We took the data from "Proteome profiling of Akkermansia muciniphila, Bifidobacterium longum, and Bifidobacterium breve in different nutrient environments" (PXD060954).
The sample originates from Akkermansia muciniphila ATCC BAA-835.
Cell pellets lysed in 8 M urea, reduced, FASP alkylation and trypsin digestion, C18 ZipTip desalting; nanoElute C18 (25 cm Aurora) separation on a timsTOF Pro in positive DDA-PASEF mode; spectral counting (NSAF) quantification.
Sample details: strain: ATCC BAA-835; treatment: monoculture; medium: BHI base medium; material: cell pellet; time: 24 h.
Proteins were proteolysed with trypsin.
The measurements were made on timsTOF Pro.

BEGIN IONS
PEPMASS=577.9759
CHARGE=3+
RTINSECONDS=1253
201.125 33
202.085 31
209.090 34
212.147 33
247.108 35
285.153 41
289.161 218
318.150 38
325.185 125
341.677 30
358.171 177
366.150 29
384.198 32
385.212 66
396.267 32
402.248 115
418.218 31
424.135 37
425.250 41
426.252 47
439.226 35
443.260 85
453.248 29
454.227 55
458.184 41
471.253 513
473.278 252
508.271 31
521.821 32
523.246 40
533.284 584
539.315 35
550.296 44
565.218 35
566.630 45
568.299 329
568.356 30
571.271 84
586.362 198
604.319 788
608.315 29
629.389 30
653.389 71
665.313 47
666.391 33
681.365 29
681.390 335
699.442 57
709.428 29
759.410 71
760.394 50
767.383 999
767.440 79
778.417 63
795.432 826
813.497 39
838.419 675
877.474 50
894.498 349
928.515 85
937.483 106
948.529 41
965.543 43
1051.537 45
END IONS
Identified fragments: NVA internal = 285.153, y2 = 289.161, PLN internal = 325.185, b3 = 358.171, YAM internal = 366.150, y6^2 = 384.198, y3-NH3 = 385.212, y3 = 402.248, a4 = 443.260, b4-H2O = 453.248, b4-NH3 = 454.227, b4 = 471.253, y4 = 533.284, b5-H2O = 550.296, b5 = 568.299, y5 = 604.319, b6 = 681.390, y6 = 767.383, a7 = 767.440, b7-NH3 = 778.417, b7 = 795.432, y7 = 838.419, b8-NH3 = 877.474, b8 = 894.498, y8 = 937.483, b9 = 965.543, y9 = 1051.537
Candidates:
1) NKDIPLNVAYAMLNR, secure, 99%
Precursor mass error: -4.6 ppm
Bonds covered: 11 of 14
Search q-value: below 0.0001
Species: Akkermansia muciniphila
Neutral mass: 1730.906 Da
Stretches of unproven order: N1-D3, N14-R15
Further peaks fit a co-eluting peptide: DLDNLLALNR (2+), giving b4 = 458.184, y4 = 473.278, b5 = 571.271, y5 = 586.362, y8 = 928.515